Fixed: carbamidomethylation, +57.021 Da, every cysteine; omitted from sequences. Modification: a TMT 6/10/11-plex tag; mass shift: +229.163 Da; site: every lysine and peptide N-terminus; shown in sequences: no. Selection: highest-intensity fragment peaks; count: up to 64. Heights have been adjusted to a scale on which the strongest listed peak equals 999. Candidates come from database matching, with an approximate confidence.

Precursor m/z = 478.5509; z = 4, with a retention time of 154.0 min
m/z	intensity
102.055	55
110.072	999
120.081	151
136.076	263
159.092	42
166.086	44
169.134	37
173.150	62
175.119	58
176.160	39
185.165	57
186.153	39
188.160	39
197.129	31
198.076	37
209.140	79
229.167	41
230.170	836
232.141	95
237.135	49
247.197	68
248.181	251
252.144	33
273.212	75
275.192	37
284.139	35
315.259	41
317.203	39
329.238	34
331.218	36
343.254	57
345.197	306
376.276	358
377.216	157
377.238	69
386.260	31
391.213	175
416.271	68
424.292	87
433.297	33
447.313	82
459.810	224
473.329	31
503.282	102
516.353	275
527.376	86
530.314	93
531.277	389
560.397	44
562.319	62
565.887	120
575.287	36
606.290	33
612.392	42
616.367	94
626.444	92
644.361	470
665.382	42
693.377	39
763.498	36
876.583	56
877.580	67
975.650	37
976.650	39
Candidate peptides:
- DWLHVIANKK: 0.99
Calculated mass: 1910.1710 Da; Error: +1.8 ppm; Share of listed intensity explained: 61%; Bond coverage: 8 of 9; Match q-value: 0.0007; Measured neutral mass: 1910.174 Da; Order not fixed by the main ion series: N8-K9
Marked peaks: 110.072 -> imm(H); 159.092 -> imm(W); 209.140 -> HV-CO internal; 230.170 -> intact tag; 237.135 -> HV internal; 317.203 -> a1; 345.197 -> b1; 376.276 -> y1; 391.213 -> b4++; 424.292 -> y3++; 459.810 -> y4++; 503.282 -> a2; 516.353 -> y5++; 531.277 -> b2; 565.887 -> y6++; 616.367 -> a3; 644.361 -> b3

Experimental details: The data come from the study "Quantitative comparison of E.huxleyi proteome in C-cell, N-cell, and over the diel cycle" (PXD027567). Sample: Emiliania huxleyi. The digesting enzyme was trypsin. Fragmentation by HCD; spectra measured on Q Exactive HF.